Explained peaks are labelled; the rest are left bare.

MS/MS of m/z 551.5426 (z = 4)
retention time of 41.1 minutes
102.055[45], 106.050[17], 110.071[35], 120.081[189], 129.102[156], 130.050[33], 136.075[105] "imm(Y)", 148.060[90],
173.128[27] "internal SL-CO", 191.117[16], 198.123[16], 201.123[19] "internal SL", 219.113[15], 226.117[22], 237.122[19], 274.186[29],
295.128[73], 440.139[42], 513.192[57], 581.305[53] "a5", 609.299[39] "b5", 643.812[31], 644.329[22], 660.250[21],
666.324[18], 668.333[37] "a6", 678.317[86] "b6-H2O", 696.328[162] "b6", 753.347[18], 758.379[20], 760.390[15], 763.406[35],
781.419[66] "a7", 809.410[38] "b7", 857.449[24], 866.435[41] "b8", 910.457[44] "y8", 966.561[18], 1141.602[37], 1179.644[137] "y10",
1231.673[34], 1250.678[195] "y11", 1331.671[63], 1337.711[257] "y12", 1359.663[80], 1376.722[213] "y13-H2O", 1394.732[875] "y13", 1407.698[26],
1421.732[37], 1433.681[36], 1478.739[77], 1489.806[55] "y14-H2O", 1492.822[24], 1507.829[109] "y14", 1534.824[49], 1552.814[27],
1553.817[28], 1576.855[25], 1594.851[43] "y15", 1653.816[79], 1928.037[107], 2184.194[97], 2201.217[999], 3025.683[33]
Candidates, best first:
* STRTYSLGSALRPSTSRSLY (high, 90%)
Modified residues: none
Molecular formula: C94H155N29O32
Mass error: +0.9 ppm
Cleavages seen: 7 of 19
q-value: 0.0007
Source protein: Vimentin (Vim, P20152)
Residues: 34-53
Organism: Mus musculus
Neutral mass: 2202.141 Da
Order not fixed by the main ion series: S1-Y5, L11-R12, P13-Y20

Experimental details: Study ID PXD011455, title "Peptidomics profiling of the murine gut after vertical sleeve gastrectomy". Sample source (organism): Mus musculus. Experimental condition: extract: 80% acetonitrile supernatant, HLB solid phase extraction, reduced and alkylated peptides. No protease digestion was performed before the peptides were measured. MS/MS acquired on Q Exactive.